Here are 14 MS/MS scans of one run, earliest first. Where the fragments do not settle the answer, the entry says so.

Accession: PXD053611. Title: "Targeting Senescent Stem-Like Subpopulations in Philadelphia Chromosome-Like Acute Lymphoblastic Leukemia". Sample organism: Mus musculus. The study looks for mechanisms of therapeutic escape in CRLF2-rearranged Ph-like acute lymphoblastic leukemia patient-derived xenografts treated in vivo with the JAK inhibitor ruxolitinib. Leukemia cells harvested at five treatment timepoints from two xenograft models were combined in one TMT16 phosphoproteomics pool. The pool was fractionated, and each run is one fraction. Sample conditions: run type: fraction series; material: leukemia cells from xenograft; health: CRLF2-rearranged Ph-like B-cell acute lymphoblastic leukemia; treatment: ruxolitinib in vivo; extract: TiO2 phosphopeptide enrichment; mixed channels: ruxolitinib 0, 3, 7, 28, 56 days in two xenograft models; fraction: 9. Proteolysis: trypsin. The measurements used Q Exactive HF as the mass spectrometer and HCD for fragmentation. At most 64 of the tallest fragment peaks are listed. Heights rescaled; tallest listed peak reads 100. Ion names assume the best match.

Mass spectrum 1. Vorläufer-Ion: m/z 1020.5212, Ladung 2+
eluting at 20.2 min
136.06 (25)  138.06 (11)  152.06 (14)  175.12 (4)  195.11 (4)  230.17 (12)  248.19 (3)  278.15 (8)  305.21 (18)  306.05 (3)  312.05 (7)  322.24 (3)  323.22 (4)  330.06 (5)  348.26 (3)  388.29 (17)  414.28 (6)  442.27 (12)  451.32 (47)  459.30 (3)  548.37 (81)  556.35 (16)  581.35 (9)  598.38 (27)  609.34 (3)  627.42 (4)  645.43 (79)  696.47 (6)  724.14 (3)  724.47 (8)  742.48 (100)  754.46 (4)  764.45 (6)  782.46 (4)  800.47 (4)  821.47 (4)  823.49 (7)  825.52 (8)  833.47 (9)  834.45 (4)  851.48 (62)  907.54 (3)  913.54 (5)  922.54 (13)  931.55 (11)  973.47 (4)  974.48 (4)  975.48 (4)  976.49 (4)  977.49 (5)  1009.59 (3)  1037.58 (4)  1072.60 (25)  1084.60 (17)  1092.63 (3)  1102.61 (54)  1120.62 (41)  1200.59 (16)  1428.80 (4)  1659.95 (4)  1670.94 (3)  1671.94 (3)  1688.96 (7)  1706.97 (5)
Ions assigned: 742.48 (y4) | 548.37 (y2) | 645.43 (y3) | 851.48 (b5-H3PO4) | 451.32 (y1) | 598.38 (b2) | 305.21 (tag ion) | 1200.59 (b8-H3PO4) | 442.27 (b1) | 581.35 (b2-NH3) | 724.47 (y4-H2O) | 825.52 (y5-H3PO4) | 414.28 (a1) | 764.45 (b4-H2O) | 782.46 (b4) | 195.11 (PP internal) | 754.46 (a4) | 627.42 (y3-H2O)
Plausible peptides: {"[TMTpro]-HRPSS[Phospho]PAT[Phospho]PPPK[TMTpro]": 0.95}

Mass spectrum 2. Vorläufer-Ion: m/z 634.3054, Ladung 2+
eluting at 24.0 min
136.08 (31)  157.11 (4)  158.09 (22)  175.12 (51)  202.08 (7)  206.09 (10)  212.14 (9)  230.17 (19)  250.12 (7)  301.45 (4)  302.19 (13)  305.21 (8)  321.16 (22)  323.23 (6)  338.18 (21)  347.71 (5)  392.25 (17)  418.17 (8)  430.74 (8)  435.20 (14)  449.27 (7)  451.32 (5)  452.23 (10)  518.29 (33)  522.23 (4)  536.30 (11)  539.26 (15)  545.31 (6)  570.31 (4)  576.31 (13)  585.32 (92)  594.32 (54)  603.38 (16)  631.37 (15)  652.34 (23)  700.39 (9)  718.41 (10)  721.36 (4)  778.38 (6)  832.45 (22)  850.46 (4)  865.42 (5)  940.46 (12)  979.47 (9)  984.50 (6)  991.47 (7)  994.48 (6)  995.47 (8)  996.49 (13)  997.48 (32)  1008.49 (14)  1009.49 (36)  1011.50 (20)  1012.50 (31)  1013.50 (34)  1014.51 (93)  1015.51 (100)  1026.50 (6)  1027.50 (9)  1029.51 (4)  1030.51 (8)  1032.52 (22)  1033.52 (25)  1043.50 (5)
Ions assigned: 585.32 (precursor-H3PO4++) | 175.12 (y1) | 518.29 (b3-H3PO4) | 136.08 (Y immonium) | 652.34 (y5) | 832.45 (b6-H3PO4) | 158.09 (y1-NH3) | 321.16 (y2-NH3) | 338.18 (y2) | 392.25 (b1) | 539.26 (y4) | 631.37 (b4-H3PO4) | 435.20 (y3-NH3) | 718.41 (b5-H3PO4) | 452.23 (y3) | 305.21 (tag ion) | 449.27 (b2) | 778.38 (y7-H3PO4) | 721.36 (y6-H3PO4) | 157.11 (y1-H2O) | 522.23 (y4-NH3)
Plausible peptides: {"[TMTpro]-SGS[Phospho]ISNYR": 0.99}

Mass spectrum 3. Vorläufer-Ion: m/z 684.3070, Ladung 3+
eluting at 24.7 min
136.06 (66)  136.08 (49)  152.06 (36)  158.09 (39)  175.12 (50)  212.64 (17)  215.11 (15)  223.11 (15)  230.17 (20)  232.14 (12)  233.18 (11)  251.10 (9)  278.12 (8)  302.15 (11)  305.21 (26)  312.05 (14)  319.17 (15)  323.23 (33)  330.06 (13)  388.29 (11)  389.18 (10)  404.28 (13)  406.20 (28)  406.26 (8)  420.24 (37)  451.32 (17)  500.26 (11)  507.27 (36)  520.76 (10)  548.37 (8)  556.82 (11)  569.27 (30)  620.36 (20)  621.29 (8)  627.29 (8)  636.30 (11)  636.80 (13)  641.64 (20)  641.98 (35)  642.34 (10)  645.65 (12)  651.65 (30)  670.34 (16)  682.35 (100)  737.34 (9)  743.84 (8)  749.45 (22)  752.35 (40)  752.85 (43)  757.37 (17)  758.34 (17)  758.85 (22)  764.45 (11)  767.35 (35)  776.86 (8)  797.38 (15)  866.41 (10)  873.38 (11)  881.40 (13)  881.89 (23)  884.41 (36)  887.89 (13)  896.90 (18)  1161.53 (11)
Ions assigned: 682.35 (y6) | 175.12 (y1) | 136.08 (Y immonium) | 158.09 (y1-NH3) | 420.24 (b1) | 507.27 (b2) | 884.41 (y8) | 767.35 (y14-H3PO4++) | 651.65 (precursor-H3PO4+++) | 569.27 (y5) | 406.20 (y4) | 305.21 (tag ion) | 757.37 (b4) | 670.34 (b3) | 223.11 (SY-CO internal) | 797.38 (y7) | 319.17 (y3) | 215.11 (y2-NH3) | 636.80 (b9-H3PO4++ isotope) | 232.14 (y2) | 636.30 (b9-H3PO4++) | 302.15 (y3-NH3) | 866.41 (y8-H2O) | 389.18 (y4-NH3) | 642.34 (a3) | 520.76 (y9++) | 251.10 (SY internal)
Plausible peptides: {"[TMTpro]-DSYSSS[Phospho]RSDLYSSGR": 0.50, "[TMTpro]-DSYSS[Phospho]SRSDLYSSGR": 0.40}

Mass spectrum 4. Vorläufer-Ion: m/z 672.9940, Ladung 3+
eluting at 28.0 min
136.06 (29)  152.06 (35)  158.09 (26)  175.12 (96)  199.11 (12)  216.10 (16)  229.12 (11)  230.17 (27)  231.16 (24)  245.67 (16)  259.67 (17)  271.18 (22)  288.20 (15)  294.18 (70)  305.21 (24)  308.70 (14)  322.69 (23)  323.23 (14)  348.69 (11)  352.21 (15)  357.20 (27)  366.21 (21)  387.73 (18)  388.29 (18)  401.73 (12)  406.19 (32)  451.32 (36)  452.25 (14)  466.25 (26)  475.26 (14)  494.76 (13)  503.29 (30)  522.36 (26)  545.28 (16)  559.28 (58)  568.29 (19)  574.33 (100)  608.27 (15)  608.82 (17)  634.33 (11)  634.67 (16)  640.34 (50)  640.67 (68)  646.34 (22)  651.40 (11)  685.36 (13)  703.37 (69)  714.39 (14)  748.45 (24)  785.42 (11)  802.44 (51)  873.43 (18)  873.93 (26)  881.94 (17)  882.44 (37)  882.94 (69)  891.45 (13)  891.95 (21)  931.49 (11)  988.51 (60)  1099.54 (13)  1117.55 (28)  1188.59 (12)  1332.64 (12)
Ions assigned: 574.33 (y5) | 175.12 (y1) | 294.18 (b3-H3PO4++) | 703.37 (y6) | 640.67 (precursor-H3PO4+++ isotope) | 988.51 (y9) | 559.28 (y10++) | 802.44 (y7) | 640.34 (precursor-H3PO4+++) | 406.19 (b5-H2O++) | 503.29 (y4) | 1117.55 (y10) | 158.09 (y1-NH3) | 466.25 (y8++) | 305.21 (tag ion) | 231.16 (b1++) | 322.69 (b4-H3PO4++) | 271.18 (y2-NH3) | 366.21 (b5-H3PO4++) | 259.67 (b2++) | 608.82 (b10-H3PO4++) | 216.10 (SQ internal) | 608.27 (b9++) | 288.20 (y2) | 685.36 (y6-H2O) | 1099.54 (y10-H2O) | 494.76 (y9++) | 401.73 (y7++) | 1188.59 (y11) | 1332.64 (y13) | 931.49 (y8) | 229.12 (EV internal) | 785.42 (y7-NH3)
Plausible peptides: {"[TMTpro]-RGS[Phospho]GSAEGEVEASQLR": 0.99}

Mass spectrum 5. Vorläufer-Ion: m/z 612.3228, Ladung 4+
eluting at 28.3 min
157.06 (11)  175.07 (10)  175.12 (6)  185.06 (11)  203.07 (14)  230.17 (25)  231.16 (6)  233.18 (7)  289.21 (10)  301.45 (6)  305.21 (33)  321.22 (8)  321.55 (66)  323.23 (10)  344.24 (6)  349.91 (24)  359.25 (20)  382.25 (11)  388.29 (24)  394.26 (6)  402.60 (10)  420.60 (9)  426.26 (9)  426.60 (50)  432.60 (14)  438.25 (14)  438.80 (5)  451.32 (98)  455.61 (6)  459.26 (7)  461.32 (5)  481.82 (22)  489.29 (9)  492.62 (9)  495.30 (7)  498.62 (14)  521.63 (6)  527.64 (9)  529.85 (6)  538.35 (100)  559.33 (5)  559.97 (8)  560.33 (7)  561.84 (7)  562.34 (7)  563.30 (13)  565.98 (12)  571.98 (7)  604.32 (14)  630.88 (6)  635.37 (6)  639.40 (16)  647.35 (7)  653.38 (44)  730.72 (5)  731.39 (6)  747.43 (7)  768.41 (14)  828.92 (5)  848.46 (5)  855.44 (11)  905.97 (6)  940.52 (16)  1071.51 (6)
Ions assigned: 538.35 (y2) | 451.32 (y1) | 653.38 (y3) | 305.21 (tag ion) | 481.82 (b3-H3PO4++) | 639.40 (b6-H3PO4++) | 768.41 (y4) | 855.44 (y5) | 459.26 (b6+++) | 747.43 (b8-H3PO4++) | 231.16 (b1++) | 635.37 (y3-H2O) | 1071.51 (y7) | 905.97 (b11-H3PO4++) | 438.80 (b2-NH3++) | 461.32 (b1) | 848.46 (b10-H3PO4++)
Plausible peptides: {"[TMTpro]-RK[TMTpro]S[Phospho]LSDSESDDSK[TMTpro]": 0.95, "[TMTpro]-RK[TMTpro]SLS[Phospho]DSESDDSK[TMTpro]": 0.05}

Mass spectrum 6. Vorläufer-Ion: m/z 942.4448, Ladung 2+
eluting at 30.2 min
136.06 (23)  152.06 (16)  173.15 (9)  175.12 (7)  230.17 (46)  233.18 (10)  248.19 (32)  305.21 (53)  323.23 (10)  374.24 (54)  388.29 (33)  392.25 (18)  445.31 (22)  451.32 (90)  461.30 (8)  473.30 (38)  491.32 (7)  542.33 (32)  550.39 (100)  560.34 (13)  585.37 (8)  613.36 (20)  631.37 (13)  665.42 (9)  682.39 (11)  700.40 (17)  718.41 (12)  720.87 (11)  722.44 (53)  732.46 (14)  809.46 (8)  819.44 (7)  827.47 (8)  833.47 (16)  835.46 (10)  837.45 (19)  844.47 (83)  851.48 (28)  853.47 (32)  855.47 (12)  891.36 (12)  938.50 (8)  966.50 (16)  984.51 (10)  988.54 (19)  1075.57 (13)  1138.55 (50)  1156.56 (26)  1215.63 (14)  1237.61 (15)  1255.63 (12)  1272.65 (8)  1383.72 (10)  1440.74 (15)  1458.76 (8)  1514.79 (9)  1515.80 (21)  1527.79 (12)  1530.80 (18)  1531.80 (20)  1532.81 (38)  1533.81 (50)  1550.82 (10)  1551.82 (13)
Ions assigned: 550.39 (y2) | 451.32 (y1) | 305.21 (tag ion) | 722.44 (y4) | 473.30 (b2-H2O) | 851.48 (y5) | 988.54 (y6) | 392.25 (b1) | 833.47 (y5-H2O) | 560.34 (b3-H3PO4) | 631.37 (b4-H3PO4) | 665.42 (y3) | 491.32 (b2)
Plausible peptides: {"[TMTpro]-SVS[Phospho]AS[Phospho]HEGDVK[TMTpro]": 0.75, "[TMTpro]-S[Phospho]VSAS[Phospho]HEGDVK[TMTpro]": 0.20}

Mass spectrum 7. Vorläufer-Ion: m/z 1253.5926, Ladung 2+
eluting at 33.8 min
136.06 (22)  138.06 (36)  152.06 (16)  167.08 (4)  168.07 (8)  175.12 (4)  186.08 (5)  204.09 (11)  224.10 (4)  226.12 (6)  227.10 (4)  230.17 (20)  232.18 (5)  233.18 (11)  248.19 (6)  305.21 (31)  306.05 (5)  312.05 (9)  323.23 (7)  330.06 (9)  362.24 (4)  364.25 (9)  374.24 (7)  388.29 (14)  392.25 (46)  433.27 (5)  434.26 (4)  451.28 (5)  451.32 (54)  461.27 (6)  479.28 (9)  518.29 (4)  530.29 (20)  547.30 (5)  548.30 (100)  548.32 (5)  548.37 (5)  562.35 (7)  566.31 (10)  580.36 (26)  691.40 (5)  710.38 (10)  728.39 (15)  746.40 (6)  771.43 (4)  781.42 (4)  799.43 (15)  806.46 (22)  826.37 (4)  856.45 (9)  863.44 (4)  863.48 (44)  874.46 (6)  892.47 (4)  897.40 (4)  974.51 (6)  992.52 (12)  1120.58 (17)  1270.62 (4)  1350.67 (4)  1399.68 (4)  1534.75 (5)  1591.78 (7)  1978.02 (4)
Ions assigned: 548.30 (b3-H3PO4) | 451.32 (y1) | 392.25 (b1) | 863.48 (y5) | 305.21 (tag ion) | 580.36 (y2) | 806.46 (y4) | 1120.58 (y8) | 992.52 (y6) | 364.25 (a1) | 479.28 (b2) | 1591.78 (y13) | 562.35 (y2-H2O) | 974.51 (y6-H2O) | 746.40 (b5-H3PO4) | 461.27 (b2-H2O) | 874.46 (b7-H3PO4) | 226.12 (AGP internal) | 691.40 (y3-H2O) | 1534.75 (y12) | 451.28 (a2) | 826.37 (b5-H2O) | 227.10 (PE internal) | 897.40 (b6-H2O) | 1350.67 (y10)
Plausible peptides: {"[TMTpro]-SSS[Phospho]PTAGPSTEGAEGPEEK[TMTpro]": 0.90, "[TMTpro]-SSSPT[Phospho]AGPSTEGAEGPEEK[TMTpro]": 0.05}

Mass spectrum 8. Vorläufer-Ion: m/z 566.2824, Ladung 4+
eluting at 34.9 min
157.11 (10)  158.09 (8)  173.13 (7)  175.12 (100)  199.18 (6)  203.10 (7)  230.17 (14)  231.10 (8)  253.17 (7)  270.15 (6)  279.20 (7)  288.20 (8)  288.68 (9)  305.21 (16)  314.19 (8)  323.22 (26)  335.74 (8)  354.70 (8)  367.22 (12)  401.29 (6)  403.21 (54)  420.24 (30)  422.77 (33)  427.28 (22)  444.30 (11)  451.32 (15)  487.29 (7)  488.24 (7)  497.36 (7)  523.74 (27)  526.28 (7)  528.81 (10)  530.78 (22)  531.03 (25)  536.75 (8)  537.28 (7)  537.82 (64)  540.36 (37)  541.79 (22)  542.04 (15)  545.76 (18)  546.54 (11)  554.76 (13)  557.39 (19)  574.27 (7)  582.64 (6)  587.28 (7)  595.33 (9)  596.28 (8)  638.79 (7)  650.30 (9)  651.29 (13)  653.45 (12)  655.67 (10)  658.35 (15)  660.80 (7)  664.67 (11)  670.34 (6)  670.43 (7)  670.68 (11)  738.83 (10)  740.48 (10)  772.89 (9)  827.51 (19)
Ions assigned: 175.12 (y1) | 537.82 (y9++) | 403.21 (b5++) | 540.36 (y4-NH3) | 422.77 (y7++) | 420.24 (b1) | 541.79 (precursor-H3PO4++++) | 427.28 (y3-NH3) | 827.51 (y7-NH3) | 557.39 (y4) | 545.76 (b8-H3PO4++) | 305.21 (tag ion) | 542.04 (precursor-H3PO4++++ isotope) | 653.45 (y5-NH3) | 444.30 (y3) | 528.81 (y9-H2O++) | 740.48 (y6-NH3) | 157.11 (y1-H2O) | 288.68 (b2++) | 595.33 (y10++) | 158.09 (y1-NH3) | 596.28 (b9-H3PO4++) | 314.19 (y2-NH3) | 231.10 (TE internal) | 335.74 (y5++) | 660.80 (b10-H3PO4++) | 488.24 (b7-H3PO4++) | 487.29 (y8++) | 279.20 (y4++) | 203.10 (TE-CO internal)
Plausible peptides: {"[TMTpro]-DRGGDTS[Phospho]DTESSIIIRR": 0.60, "[TMTpro]-DRGGDT[Phospho]SDTESSIIIRR": 0.40}

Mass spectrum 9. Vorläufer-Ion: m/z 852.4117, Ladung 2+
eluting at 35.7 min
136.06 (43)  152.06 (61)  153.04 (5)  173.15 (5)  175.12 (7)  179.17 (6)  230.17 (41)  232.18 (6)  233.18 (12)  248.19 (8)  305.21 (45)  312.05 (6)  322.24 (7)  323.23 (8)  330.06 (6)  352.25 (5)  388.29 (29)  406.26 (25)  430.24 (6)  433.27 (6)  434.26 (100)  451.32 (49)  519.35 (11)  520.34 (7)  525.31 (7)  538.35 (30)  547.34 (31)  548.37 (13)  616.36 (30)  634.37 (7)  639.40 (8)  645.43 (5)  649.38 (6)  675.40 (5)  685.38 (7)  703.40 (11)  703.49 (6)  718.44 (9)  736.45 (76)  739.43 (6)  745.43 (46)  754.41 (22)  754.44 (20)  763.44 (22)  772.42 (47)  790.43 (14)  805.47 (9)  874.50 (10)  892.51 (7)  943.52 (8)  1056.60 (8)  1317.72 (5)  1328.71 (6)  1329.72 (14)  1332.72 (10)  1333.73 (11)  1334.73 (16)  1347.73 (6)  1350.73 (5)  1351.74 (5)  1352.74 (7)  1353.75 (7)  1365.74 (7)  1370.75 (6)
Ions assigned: 434.26 (b1) | 736.45 (y4) | 451.32 (y1) | 305.21 (tag ion) | 547.34 (b2) | 616.36 (b3-H3PO4) | 538.35 (y2) | 406.26 (a1) | 519.35 (a2) | 703.40 (b4-H3PO4) | 805.47 (y5-H3PO4) | 718.44 (y4-H2O) | 639.40 (y3) | 520.34 (y2-H2O) | 892.51 (y6-H3PO4)
Plausible peptides: {"[TMTpro]-EIS[Phospho]SS[Phospho]PTSK[TMTpro]": 0.50, "[TMTpro]-EISS[Phospho]S[Phospho]PTSK[TMTpro]": 0.45}

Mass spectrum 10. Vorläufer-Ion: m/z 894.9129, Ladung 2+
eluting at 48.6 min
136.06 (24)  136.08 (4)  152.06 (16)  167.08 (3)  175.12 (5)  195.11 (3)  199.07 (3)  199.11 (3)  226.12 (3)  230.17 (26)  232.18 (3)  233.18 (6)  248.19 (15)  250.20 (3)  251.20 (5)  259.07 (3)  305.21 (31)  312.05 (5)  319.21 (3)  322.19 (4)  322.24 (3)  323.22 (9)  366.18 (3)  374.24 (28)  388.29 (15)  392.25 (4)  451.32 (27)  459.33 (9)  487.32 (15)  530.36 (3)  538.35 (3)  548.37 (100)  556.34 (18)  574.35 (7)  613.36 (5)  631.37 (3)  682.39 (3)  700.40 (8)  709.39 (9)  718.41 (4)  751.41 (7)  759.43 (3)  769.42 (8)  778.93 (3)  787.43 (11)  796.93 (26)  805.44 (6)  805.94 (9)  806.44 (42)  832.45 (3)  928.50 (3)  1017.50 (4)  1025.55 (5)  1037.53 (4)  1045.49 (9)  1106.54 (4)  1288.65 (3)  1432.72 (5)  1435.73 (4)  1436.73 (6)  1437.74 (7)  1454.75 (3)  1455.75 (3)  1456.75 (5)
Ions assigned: 548.37 (y2) | 806.44 (y4) | 305.21 (tag ion) | 451.32 (y1) | 487.32 (b2-H3PO4) | 709.39 (y3) | 574.35 (b3-H3PO4) | 1106.54 (y8-H3PO4) | 718.41 (b5-H3PO4) | 631.37 (b4-H3PO4) | 530.36 (y2-H2O)
Plausible peptides: {"[+304.2071]-S[+79.9663]LSGSS[+79.9663]PC[+58.0055]PK[+304.2071]": 0.80, "[+304.2071]-SLS[+79.9663]GSS[+79.9663]PC[+58.0055]PK[+304.2071]": 0.05}

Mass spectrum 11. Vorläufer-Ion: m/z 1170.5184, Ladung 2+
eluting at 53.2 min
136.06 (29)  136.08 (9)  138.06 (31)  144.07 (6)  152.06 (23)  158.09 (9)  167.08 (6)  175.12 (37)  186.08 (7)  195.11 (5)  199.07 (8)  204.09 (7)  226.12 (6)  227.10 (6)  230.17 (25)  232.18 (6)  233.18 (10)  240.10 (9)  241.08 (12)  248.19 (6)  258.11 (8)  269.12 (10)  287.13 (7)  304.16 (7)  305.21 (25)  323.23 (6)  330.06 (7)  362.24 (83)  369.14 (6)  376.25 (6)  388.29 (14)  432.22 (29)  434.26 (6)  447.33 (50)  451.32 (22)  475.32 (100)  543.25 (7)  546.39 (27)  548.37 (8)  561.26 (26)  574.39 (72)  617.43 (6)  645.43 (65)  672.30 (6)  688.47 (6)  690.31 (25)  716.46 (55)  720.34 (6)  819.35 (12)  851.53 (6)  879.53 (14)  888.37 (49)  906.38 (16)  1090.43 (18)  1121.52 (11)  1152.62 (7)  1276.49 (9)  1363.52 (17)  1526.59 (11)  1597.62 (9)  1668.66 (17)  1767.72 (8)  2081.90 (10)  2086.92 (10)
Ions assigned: 475.32 (b2) | 362.24 (b1) | 574.39 (b3) | 645.43 (b4) | 716.46 (b5) | 447.33 (a2) | 888.37 (y7-H2O) | 175.12 (y1) | 432.22 (y3) | 546.39 (a3) | 561.26 (y4) | 690.31 (y5) | 305.21 (tag ion) | 1090.43 (y9-H3PO4) | 1363.52 (y12-H3PO4) | 1668.66 (y15-H3PO4) | 906.38 (y7) | 879.53 (b6) | 819.35 (y6) | 1526.59 (y13-H3PO4) | 1121.52 (precursor-H3PO4++) | 136.08 (Y immonium) | 1597.62 (y14-H3PO4) | 1276.49 (y11-H3PO4) | 158.09 (y1-NH3) | 240.10 (EQ-H2O internal) | 258.11 (EQ internal) | 1767.72 (y16-H3PO4) | 287.13 (y2-NH3) | 304.16 (y2) | 543.25 (y4-H2O) | 1152.62 (b9) | 851.53 (a6) | 617.43 (a4) | 688.47 (a5) | 672.30 (y5-H2O)
Plausible peptides: {"[TMTpro]-GLVAAYSGES[Phospho]DSEEEQER": 0.55, "[TMTpro]-GLVAAYSGESDS[Phospho]EEEQER": 0.40}

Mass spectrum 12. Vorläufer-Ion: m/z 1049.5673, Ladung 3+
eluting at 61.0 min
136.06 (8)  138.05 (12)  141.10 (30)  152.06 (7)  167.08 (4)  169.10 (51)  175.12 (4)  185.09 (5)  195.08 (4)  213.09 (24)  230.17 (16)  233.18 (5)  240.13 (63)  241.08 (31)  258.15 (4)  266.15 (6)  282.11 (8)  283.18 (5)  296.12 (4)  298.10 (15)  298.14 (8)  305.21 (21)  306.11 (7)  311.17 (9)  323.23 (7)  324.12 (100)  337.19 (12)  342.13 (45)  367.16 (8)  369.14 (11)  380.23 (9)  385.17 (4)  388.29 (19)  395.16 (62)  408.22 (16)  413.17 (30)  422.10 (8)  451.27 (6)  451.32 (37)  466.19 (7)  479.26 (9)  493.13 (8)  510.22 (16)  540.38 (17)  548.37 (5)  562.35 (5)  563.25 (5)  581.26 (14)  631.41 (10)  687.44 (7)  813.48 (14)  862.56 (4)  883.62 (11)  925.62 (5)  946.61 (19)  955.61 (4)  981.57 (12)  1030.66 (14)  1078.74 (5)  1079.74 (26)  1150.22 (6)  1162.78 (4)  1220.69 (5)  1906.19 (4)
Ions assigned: 240.13 (APA internal) | 342.13 (b3-H3PO4) | 451.32 (y1) | 241.08 (b2-H3PO4) | 413.17 (b4-H3PO4) | 1079.74 (y4) | 305.21 (tag ion) | 946.61 (y9-H3PO4++) | 540.38 (y4++) | 408.22 (PAAPA internal) | 510.22 (b5-H3PO4) | 1030.66 (y11-H3PO4++) | 581.26 (b6-H3PO4) | 337.19 (PAAP internal) | 883.62 (y2) | 479.26 (PAAPAA internal) | 311.17 (APAA internal) | 493.13 (b4-H2O) | 298.14 (PAE internal) | 422.10 (b3-H2O) | 266.15 (PAP internal) | 1150.22 (y14-H3PO4++) | 862.56 (y7-H3PO4++) | 1162.78 (y5-H3PO4)
Plausible peptides: {"[Acetyl]-S[Phospho]ETAPAAPAAPAPAEK[TMTpro]T[Phospho]PVK[TMTpro]K[TMTpro]": 0.95}

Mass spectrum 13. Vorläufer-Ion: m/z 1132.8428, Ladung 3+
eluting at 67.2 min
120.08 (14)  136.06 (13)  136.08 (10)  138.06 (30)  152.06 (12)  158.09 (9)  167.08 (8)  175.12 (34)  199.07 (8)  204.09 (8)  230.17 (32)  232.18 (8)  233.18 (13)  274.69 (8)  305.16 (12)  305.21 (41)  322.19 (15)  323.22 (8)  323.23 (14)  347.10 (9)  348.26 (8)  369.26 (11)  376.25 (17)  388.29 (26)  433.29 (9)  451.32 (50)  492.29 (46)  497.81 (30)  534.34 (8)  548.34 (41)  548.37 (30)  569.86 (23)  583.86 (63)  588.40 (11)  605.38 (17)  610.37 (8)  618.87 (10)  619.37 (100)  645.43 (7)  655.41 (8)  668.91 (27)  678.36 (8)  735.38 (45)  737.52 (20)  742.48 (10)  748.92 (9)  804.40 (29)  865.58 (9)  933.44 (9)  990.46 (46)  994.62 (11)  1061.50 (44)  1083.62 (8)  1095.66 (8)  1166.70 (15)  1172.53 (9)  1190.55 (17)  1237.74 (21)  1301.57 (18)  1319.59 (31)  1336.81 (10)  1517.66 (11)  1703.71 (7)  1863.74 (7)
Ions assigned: 619.37 (b6++) | 583.86 (b5++) | 990.46 (b12++) | 492.29 (y4) | 735.38 (y7) | 1061.50 (y11-H3PO4) | 548.34 (b4++) | 305.21 (tag ion) | 175.12 (y1) | 1319.59 (y13-H3PO4) | 497.81 (b3++) | 804.40 (y8-H3PO4) | 668.91 (b7++) | 1237.74 (b6) | 737.52 (b1) | 1190.55 (y12-H3PO4) | 322.19 (y2) | 1166.70 (b5) | 120.08 (F immonium) | 305.16 (y2-NH3) | 994.62 (b3) | 369.26 (b1++) | 1336.81 (b7) | 865.58 (b2) | 433.29 (b2++) | 933.44 (y9-H3PO4) | 158.09 (y1-NH3) | 1095.66 (b4) | 678.36 (y6) | 610.37 (b6-H2O++)
Plausible peptides: {"[+304.2071]-K[+304.2071]QETAAVC[+58.0055]GET[+79.9663]DEEAGES[+79.9663]GGEGIFR": 0.90}

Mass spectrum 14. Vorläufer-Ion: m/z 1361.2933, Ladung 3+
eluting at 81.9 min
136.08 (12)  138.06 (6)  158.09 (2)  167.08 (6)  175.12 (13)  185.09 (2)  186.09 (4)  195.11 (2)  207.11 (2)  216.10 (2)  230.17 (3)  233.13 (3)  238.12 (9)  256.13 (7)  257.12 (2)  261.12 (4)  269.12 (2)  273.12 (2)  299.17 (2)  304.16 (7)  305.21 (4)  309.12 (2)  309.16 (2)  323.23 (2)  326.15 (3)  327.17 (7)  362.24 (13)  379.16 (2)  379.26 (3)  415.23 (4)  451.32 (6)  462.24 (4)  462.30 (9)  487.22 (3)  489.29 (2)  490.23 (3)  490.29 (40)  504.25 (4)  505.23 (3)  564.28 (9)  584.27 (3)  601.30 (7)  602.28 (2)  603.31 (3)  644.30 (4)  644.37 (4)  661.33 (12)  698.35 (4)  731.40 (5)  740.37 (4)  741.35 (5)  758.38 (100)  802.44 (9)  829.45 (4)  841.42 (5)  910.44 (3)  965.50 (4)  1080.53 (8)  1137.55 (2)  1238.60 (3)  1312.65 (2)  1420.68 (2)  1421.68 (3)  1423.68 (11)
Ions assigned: 758.38 (y6) | 490.29 (b2) | 175.12 (y1) | 362.24 (b1) | 661.33 (y5) | 136.08 (Y immonium) | 1423.68 (b12) | 802.44 (b6) | 462.30 (a2) | 564.28 (y4) | 238.12 (PSA-H2O internal) | 1080.53 (b8) | 304.16 (y2) | 256.13 (PSA internal) | 327.17 (PSAA internal) | 167.08 (PS-H2O internal) | 731.40 (b5) | 841.42 (y7-H3PO4) | 741.35 (y6-NH3) | 965.50 (b7) | 305.21 (tag ion) | 740.37 (y6-H2O) | 644.30 (y5-NH3) | 186.09 (GQ internal) | 644.37 (b4) | 261.12 (PY internal) | 584.27 (PPPYE internal) | 603.31 (PSAAYL internal) | 233.13 (PY-CO internal) | 487.22 (PPYE internal) | 1238.60 (b10) | 490.23 (PSAAY internal) | 185.09 (PS internal) | 299.17 (GAVA internal) | 195.11 (PP internal) | 1137.55 (b9) | 273.12 (SQG internal) | 257.12 (QGA internal) | 379.16 (GSAY internal) | 216.10 (SQ internal) | 158.09 (y1-NH3)
Plausible peptides: {"[TMTpro]-GQPGSAYDGTGQPSAAYLSMSQGAVANANST[Phospho]PPPYER": 0.75, "[TMTpro]-GQPGSAYDGTGQPSAAYLSMSQGAVANANS[Phospho]TPPPYER": 0.05}